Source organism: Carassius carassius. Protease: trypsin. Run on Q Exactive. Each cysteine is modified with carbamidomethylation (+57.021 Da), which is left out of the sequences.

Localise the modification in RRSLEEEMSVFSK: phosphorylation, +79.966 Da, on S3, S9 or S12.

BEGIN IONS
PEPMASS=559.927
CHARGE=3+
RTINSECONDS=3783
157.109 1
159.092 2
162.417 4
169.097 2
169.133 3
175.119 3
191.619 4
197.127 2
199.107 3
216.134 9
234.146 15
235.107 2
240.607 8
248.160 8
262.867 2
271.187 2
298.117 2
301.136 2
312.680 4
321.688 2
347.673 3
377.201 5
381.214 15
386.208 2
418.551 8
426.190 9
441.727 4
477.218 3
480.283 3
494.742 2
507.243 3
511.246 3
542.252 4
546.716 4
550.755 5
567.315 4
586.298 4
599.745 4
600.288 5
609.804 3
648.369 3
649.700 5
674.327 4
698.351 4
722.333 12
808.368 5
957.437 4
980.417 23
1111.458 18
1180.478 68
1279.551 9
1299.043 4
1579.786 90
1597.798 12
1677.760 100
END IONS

The site turns out to be S3: RRS(ph)LEEEMSVFSK. ion(s): b5 at 722.333, b7 at 980.417 and b8 at 1111.458 | fits: S3 | does not fit: S9. Agreement with y2 at 234.146, b7 at 980.417 and b8 at 1111.458 is found for S3 but not for S12.

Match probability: 99%
Matched peaks:
157.11: b2^2+
191.62: b3-H3PO4^2+
216.13: y2-H2O
234.15: y2
235.11: internal FS
240.61: b3^2+
248.16: b4-H3PO4^2+
312.68: b5-H3PO4^2+
377.20: b6-H3PO4^2+
381.21: y3
426.19: b6^2+
441.73: b7-H3PO4^2+
480.28: y4
507.24: b8-H3PO4^2+
550.76: b9-H3PO4^2+
567.32: y5
599.75: b9^2+
600.29: b10-H3PO4^2+
698.35: y6
722.33: b5
980.42: b7
1111.46: b8
1180.48: b9-H2O
1279.55: b10-H2O
1677.76: prec